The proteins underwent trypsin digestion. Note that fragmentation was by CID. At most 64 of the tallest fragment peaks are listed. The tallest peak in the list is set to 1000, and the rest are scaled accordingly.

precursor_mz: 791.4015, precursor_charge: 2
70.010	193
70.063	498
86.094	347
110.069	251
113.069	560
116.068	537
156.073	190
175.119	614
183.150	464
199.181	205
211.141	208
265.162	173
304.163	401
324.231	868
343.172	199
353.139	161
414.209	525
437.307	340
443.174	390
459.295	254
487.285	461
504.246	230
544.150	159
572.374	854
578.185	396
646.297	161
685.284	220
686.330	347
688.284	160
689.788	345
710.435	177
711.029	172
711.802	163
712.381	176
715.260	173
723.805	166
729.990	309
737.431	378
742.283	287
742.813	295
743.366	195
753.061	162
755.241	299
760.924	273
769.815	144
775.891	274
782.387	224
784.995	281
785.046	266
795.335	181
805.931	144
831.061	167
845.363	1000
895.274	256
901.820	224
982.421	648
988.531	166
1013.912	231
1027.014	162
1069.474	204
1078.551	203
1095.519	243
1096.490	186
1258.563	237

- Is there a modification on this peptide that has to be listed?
  No.

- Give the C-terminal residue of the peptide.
  Arginine (R)

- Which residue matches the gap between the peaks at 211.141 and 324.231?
  Taking the difference yields 113.090, in agreement with leucine or isoleucine (L/I), residue mass 113.084.

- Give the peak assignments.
  175.119 is y1; 304.163 is y2; 504.246 is y4; 845.363 is y7; 982.421 is y8; 1095.519 is y9; 1258.563 is y10; 686.330 is y11 2+; 211.141 is b2; 324.231 is b3; 487.285 is b4; 737.431 is b6; 1078.551 is b9; 183.150 is a2; 459.295 is a4; 782.387 is parent-H2O 2+; 70.063 is imm P; 86.094 is imm L/I; 110.069 is imm H

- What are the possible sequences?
  PLLYLHPEDAEER
Est. probability: 0.99

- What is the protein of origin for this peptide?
  Respiratory nitrate reductase subunit alpha (narG, I3R9M9), residues 871 to 883.

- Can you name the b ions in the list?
  b2, b3, b4, b6 and b9.

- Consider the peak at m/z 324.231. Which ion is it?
  m/z 324.231 is assigned as b3, that is, the first 3 residues (PLL), charge 1+.

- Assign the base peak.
  The ion at m/z 845.363 is y7, corresponding to the last 7 residues (PEDAEER), charge 1+.